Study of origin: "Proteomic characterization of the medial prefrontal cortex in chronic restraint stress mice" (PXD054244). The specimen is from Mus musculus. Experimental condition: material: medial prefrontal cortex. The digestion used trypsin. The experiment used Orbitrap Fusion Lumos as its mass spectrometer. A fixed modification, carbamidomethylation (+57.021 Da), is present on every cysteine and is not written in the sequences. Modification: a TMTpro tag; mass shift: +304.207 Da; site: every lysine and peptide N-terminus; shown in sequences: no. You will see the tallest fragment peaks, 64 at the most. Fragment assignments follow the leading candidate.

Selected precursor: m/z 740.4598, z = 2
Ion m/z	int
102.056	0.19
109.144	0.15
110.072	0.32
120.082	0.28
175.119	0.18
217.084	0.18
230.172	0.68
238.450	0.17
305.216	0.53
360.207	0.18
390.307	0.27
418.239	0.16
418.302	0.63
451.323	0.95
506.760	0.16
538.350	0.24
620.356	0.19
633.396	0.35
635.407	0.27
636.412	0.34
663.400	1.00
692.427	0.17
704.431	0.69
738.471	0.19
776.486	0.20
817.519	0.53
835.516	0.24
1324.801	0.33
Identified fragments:
451.323 y1 +K
663.400 y3 +PD
776.486 y4 +L
418.302 b1 +L
633.396 b4 +AGS
704.431 b5 +A
817.519 b6 +L
390.307 a1
305.216 intact tag
Peptide call: LAGSALPDK
Confidence: 98%
PTMs: only the fixed ones; Formula: C54[13C]14H116N12[15N]4O19; Share of listed intensity explained: 53%; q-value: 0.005; From protein: Rho guanine nucleotide exchange factor 12 (Arhgef12, Q8R4H2); Location: 1530-1538; Stretches of unproven order: A2-S4, P7-D8